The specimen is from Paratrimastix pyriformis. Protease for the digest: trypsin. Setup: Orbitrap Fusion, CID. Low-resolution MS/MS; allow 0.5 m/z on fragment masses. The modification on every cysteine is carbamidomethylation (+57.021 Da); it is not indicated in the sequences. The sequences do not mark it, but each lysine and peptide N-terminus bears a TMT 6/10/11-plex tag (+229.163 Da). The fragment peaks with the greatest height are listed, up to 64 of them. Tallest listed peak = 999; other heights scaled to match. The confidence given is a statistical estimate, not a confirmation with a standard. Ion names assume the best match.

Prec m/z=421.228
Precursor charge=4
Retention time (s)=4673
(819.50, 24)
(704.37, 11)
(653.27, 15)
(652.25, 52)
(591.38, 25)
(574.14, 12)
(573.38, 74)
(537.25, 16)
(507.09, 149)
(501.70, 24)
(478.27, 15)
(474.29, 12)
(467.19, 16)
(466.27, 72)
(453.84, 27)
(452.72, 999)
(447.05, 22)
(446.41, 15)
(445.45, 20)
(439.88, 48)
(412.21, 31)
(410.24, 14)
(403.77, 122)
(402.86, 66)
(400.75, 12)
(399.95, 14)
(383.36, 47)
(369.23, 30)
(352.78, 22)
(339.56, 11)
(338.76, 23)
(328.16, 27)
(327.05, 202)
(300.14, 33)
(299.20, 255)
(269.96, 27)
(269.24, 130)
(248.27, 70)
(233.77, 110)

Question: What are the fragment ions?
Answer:
233.77 y4^2
269.24 y5^2
327.05 y6^2
369.23 y3
383.36 y7^2
439.88 y8^2
466.27 y4
467.19 y4 iso1
507.09 b6-18^2
573.38 b7^2
652.25 y6
653.27 y6 iso1

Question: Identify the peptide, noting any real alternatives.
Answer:
#1 YYFTIIDAPGHR	very strong

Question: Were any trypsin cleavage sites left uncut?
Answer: Missed sites: 0.

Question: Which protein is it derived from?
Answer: Elongation factor 1-alpha (PAPYR_8223, A0ABQ8UB07), residues 85 to 96 (shared; other genes: 1).